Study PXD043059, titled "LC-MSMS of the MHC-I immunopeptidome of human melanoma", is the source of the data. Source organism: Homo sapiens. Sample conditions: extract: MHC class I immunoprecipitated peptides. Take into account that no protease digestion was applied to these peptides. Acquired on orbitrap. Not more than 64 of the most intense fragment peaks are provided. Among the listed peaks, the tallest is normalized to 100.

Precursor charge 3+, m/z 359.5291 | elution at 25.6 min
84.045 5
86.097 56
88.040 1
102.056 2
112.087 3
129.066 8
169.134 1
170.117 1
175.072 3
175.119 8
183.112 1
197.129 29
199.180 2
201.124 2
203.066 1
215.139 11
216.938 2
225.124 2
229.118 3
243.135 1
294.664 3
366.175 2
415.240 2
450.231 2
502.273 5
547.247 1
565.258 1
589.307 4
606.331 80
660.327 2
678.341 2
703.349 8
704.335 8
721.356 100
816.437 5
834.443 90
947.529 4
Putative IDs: {"EIIDSSTRR": 0.99}
Theoretical neutral mass: 1075.5622 Da
Mass error: +3.0 ppm
Intensity explained: 88%
Neutral mass: 1075.565 Da
Order not shown by the fragments: S5-R8
Matched peaks: y1 = 175.12 | y5 = 606.33 | y6 = 721.36 | y7 = 834.44 | y8 = 947.53 | b2 = 243.14 | y3-NH3 = 415.24 | y4-NH3 = 502.27 | y5-NH3 = 589.31 | y5-H2O²⁺ = 294.66 | y6-H2O = 703.35 | y6-NH3 = 704.34 | y7-H2O = 816.44 | b2-H2O = 225.12 | a1 = 102.06 | a2 = 215.14 | int(SS) = 175.07 | int(ID-CO) = 201.12 | int(DS) = 203.07 | int(ID) = 229.12 | imm E-H2O = 84.05 | imm L/I = 86.10 | imm D = 88.04 | imm R-NH3 = 112.09